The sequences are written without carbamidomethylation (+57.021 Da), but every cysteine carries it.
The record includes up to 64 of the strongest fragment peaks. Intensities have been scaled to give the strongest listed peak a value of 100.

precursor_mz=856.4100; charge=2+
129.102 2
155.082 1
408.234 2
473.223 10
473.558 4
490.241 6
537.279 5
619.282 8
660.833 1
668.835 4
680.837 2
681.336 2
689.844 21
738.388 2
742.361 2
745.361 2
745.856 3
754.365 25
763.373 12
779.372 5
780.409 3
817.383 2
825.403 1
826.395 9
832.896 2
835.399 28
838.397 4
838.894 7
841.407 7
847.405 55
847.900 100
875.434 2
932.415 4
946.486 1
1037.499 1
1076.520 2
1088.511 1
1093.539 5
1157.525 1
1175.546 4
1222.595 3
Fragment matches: 490.241 = y3 +REW, 619.282 = y4 +E, 932.415 = y7 +PSE, 1088.511 = y8 +R, 1175.546 = y9 +S, 779.372 = y12++ +PRE, 155.082 = b2 +GP, 408.234 = b4 +PR, 537.279 = b5 +E, 780.409 = b7 +SR, 1093.539 = b10 +PSE, 1222.595 = b11 +E, 689.844 = b12++ +R, 754.365 = b13++ +E, 1157.525 = y9-H2O, 946.486 = b9-H2O, 1076.520 = b10-NH3, 680.837 = b12-H2O++, 681.336 = b12-NH3++, 745.361 = b13-H2O++, 745.856 = b13-NH3++, 847.405 = precursor-H2O++, 847.900 = precursor-NH3++
Top hit: GPPRESRPSEEREW
Match confidence: almost certain
PTMs: none
Elemental formula: C72H110N24O25
Matched intensity: 73%
Bond coverage: 9 of 13
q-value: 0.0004
Protein's organism: Homo sapiens
Order taken from the database: G1-P2, P3-R4, P8-E10

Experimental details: Sample from Homo sapiens. Sample details: strain: HEK 293T; extract: chymotrypsin digest. The proteins underwent chymotrypsin digestion. Tandem mass spectra were obtained on Q Exactive by means of HCD fragmentation.